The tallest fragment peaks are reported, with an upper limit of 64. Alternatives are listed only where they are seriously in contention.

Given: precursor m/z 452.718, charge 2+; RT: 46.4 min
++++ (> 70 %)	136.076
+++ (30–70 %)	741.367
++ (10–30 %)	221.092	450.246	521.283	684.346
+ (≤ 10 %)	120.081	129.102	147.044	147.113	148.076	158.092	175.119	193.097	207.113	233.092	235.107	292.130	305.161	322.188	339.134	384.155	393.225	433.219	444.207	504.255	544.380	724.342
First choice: YGYAGAFR
Chance of being right: 0.99
Also possible: none
PTMs: none | Molecular formula: C43H57N11O11 | Theoretical neutral mass: 903.4239 Da | Bond coverage: 7 of 7 | Cleavage: one end was not made by the enzyme | Order taken from the database: none
Labelled peaks:
| m/z | ion |
|---|---|
| 120.081 | Imm-F |
| 136.076 | Imm-Y |
| 158.092 | y1-NH3 |
| 175.119 | y1 |
| 193.097 | a2 |
| 207.113 | internal-YA-CO |
| 221.092 | b2 |
| 235.107 | internal-YA |
| 292.130 | internal-GYA |
| 305.161 | y2-NH3 |
| 322.188 | y2 |
| 384.155 | b3 |
| 393.225 | y3 |
| 433.219 | y4-NH3 |
| 444.207 | p-NH3²⁺ |
| 450.246 | y4 |
| 504.255 | y5-NH3 |
| 521.283 | y5 |
| 684.346 | y6 |
| 724.342 | y7-NH3 |
| 741.367 | y7 |

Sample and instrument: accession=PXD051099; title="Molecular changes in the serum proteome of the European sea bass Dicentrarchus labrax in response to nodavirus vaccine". Material from Dicentrarchus labrax was analysed. The sample: material: blood serum. Cleavage enzyme: trypsin. Recorded on Orbitrap Exploris 480.